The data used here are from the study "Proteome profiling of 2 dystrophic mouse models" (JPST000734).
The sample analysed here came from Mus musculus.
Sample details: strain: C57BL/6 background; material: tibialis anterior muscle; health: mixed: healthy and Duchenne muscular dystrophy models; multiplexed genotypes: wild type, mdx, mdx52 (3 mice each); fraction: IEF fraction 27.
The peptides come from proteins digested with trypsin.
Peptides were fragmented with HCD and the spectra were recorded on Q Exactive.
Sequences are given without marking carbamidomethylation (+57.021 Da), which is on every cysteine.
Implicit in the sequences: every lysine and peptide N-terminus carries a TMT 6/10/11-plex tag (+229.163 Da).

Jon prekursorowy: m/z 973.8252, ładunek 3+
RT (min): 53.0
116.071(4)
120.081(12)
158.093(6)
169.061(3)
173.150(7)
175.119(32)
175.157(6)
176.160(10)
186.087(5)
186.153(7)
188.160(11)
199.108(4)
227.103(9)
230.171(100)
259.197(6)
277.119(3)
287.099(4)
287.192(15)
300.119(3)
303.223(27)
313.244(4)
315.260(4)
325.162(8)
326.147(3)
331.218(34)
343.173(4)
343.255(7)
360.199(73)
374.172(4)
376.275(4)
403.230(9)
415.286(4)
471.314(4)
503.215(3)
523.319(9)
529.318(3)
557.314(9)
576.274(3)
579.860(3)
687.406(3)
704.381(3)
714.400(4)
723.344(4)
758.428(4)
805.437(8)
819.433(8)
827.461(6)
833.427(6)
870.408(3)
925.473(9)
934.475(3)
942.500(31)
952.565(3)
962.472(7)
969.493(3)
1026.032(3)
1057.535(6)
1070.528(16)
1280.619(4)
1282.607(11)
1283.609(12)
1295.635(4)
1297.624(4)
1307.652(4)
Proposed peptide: TPEFEEFNGKPDSLFFTDGQR 99%
Modified residues: only the fixed ones | Formula: C127[13C]8H197N29[15N]2O41 | Monoisotopic mass: 2918.4492 Da | Precursor mass error: +1.6 ppm | Bond coverage: 12 of 20 | Neutral mass: 2918.454 Da | Residues whose order the peaks leave open: P2-E3, F7-K10, P11-D12, S13-L14, T17-D18, G19-Q20
Peak identities:
- 120.081: immonium F
- 158.093: y(1)-NH3
- 175.119: y(1)
- 186.087: internal GQ
- 199.108: internal PE-CO
- 227.103: internal PE
- 230.171: whole tag
- 277.119: internal EF
- 300.119: internal PDS
- 303.223: a(1)
- 331.218: b(1)
- 343.173: y(3)-NH3
- 360.199: y(3)
- 374.172: internal PEF
- 415.286: internal GK
- 503.215: internal PEFE
- 529.318: a(3)
- 557.314: b(3)
- 576.274: y(5)
- 704.381: b(4)
- 723.344: y(6)
- 819.433: b(10) 2+
- 833.427: b(5)
- 870.408: y(7)
- 925.473: b(12) 2+
- 934.475: a(6)
- 962.472: b(6)
- 1070.528: y(9)
- 1282.607: y(11)
- 1283.609: y(11) isotope